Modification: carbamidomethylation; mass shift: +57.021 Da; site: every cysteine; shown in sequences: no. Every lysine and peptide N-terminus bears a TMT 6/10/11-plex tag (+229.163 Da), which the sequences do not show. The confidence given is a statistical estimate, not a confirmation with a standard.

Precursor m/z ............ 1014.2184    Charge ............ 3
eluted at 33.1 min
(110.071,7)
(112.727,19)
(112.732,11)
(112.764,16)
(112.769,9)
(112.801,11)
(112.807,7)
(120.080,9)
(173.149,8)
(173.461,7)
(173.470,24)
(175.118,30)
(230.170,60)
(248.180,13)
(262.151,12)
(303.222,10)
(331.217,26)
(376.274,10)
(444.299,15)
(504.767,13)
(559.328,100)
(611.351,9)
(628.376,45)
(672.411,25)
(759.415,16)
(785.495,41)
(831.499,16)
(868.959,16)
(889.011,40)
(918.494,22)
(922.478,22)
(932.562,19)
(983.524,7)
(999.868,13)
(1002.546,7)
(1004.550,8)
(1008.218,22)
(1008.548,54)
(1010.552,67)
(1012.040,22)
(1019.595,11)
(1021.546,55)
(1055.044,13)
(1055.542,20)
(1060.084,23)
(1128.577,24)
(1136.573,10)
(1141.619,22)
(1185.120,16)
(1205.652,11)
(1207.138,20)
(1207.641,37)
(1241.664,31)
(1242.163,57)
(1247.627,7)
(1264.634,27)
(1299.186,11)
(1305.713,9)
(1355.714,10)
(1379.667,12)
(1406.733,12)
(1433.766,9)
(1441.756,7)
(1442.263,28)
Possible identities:
#1 TLDLLFSGEVKDQDVYMPVSGLR (confidence 99%)
Chemical formula: C131[13C]8H224N30[15N]2O41S
Monoisotopic mass: 3039.6357 Da
Bonds covered: 17 of 22
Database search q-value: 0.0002
Organism: Chaetomium thermophilum
Neutral mass: 3039.633 Da
Labelled peaks:
- y1, 175.118
- y6, 628.376
- y7, 759.415
- y8, 922.478
- y9, 1021.546
- y10, 1136.573
- y11, 1264.634
- y12, 1379.667
- y13²⁺, 868.959
- y14²⁺, 918.494
- y17²⁺, 1055.044
- y18²⁺, 1128.577
- y19²⁺, 1185.120
- y20²⁺, 1241.664
- y21²⁺, 1299.186
- y22²⁺, 1355.714
- b1, 331.217
- b2, 444.299
- b3, 559.328
- b4, 672.411
- b5, 785.495
- b6, 932.562
- b7, 1019.595
- b9, 1205.652
- b11²⁺, 831.499
- b12²⁺, 889.011
- b14²⁺, 1010.552
- b15²⁺, 1060.084
- b16²⁺, 1141.619
- b17²⁺, 1207.138
- b22²⁺, 1433.766
- y6-NH3, 611.351
- a1, 303.222
- p-H2O³⁺, 1008.218
- p-NH3³⁺, 1008.548
- imm(F), 120.080
- cleaved tag, 230.170
- y17²⁺+i, 1055.542
- b17²⁺+i, 1207.641
- y20²⁺+i, 1242.163

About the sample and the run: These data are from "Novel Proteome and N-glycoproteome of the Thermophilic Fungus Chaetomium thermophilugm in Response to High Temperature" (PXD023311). The sample is from Thermochaetoides thermophila. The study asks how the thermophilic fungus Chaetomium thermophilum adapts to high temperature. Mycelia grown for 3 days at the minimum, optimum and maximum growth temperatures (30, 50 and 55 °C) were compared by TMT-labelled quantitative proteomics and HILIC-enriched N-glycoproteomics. Sample conditions: strain: CGMCC 3.17990; material: mycelium; medium: CCM medium; time: 3 days growth; temperature: 30, 50 and 55 °C mixed in one TMT set; fraction: 10. Proteolysis was carried out with trypsin. The peptide ions were fragmented by HCD; the mass spectrometer was Q Exactive Plus.